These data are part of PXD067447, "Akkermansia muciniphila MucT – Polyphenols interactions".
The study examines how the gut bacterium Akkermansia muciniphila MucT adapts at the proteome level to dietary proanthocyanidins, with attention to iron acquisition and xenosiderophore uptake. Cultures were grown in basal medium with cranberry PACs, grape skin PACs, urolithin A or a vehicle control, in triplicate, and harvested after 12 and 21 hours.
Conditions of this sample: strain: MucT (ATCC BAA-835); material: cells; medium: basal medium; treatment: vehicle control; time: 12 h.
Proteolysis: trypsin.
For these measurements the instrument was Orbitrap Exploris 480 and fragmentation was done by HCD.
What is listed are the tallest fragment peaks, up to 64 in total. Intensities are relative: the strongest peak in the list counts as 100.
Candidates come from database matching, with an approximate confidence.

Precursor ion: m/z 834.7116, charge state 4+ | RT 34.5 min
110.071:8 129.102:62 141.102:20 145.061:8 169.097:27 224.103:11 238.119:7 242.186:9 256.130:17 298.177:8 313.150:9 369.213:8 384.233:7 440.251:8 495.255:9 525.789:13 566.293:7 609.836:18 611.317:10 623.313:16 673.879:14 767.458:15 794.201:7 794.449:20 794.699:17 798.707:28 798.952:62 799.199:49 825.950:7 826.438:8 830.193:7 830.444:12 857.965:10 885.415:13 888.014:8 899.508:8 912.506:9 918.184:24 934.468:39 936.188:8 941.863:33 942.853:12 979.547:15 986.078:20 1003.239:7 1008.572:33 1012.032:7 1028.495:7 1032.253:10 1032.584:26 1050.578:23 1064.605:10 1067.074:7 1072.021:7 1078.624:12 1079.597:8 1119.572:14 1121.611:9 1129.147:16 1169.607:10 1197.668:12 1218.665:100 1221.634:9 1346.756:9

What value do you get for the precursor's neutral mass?
Mass (neutral) 3334.817 Da, computed as (m/z − 1.00728) × 4.

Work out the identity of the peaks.
- immonium H, 110.07
- int. PA-CO, 141.10
- b2, 145.06
- int. PA, 169.10
- b3-H2O, 224.10
- int. SPA-H2O, 238.12
- int. LK, 242.19
- int. SPA, 256.13
- int. PVT, 298.18
- b4, 313.15
- int. PASL, 369.21
- y6++, 384.23
- int. PASLA, 440.25
- b6-H2O, 495.26
- y9++, 525.79
- b7-H2O, 566.29
- y11++, 609.84
- b8-H2O, 623.31
- y12++, 673.88
- y6, 767.46
- p-H2O++++, 830.19
- p-NH3++++, 830.44
- y16++, 888.01
- y26+++, 918.18
- y27+++, 941.86
- y28+++, 979.55
- y18++, 986.08
- y29+++, 1008.57
- y30+++, 1032.25
- y30+++ 13C, 1032.58
- y9, 1050.58
- y31+++, 1064.61
- y20++, 1078.62
- y10, 1121.61
- y21++, 1129.15
- y22++, 1197.67
- y11, 1218.67
- y12, 1346.76

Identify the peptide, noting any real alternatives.
GSPASLAGTSLHTGQPVTLTLKPAPADFGIKFR (confidence 99%)

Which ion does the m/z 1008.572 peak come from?
m/z 1008.572 is y29+++: the last 29 residues (SLAGTSLHTGQPVTLTLKPAPADFGIKFR), charge 3+.

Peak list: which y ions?
y6, y9, y10, y11, y12, y16, y18, y20, y21, y22, y26, y27, y28, y29, y30 and y31.